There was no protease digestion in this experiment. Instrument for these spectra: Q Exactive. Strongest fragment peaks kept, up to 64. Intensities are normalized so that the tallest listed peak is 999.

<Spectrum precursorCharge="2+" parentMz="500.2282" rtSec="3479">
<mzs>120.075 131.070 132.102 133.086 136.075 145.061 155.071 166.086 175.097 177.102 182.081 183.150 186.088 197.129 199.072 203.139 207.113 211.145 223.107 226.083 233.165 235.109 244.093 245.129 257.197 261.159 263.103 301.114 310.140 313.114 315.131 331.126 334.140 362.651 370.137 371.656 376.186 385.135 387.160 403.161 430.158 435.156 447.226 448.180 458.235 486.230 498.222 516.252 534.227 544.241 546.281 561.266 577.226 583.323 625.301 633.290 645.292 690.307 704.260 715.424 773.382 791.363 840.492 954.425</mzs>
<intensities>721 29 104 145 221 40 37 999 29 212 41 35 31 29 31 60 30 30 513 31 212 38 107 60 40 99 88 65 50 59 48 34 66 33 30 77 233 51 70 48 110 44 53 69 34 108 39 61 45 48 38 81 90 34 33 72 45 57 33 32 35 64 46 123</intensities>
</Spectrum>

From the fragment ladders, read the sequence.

Neutral mass 998.442 Da (precursor m/z 500.2282, 2+).

y ladder as read from the C-terminus, with water plus a proton (19.018) as the base:
y1 166.086: +147.068 = F
y2 223.107: +57.021 = G
y3 310.140: +87.033 = S
Remainder from the last y ion to MH+: 689.31 = an open gap

In the b series, reading runs from the N-terminus and begins at a proton (1.007):
b2 261.159: +260.152 = possibly F + L/I
b3 376.186: +115.027 = D
b4 447.226: +71.040 = A
b5 561.266: +114.040 = N
b6 690.307: +129.041 = E
Delta mass, final b ion to full peptide (MH+ minus water): 291.13 = possibly Q + Y

Result: <260.152>DANESGF, incomplete where a mass is shown.

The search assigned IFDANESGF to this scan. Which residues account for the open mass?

- IF: calculated 260.152, observed 260.152
The peptide's calculated mass is 998.435 Da.

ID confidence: 99%
Peak identities: 166.086 (y1); 223.107 (y2); 233.165 (a2); 261.159 (b2); 301.114 (internal DAN); 310.140 (y3); 313.114 (internal NES-H2O); 315.131 (internal ANE); 331.126 (internal NES); 334.140 (internal FDA); 376.186 (b3); 430.158 (internal DANE); 447.226 (b4); 448.180 (internal FDAN); 544.241 (b5-NH3); 561.266 (b5); 690.307 (b6)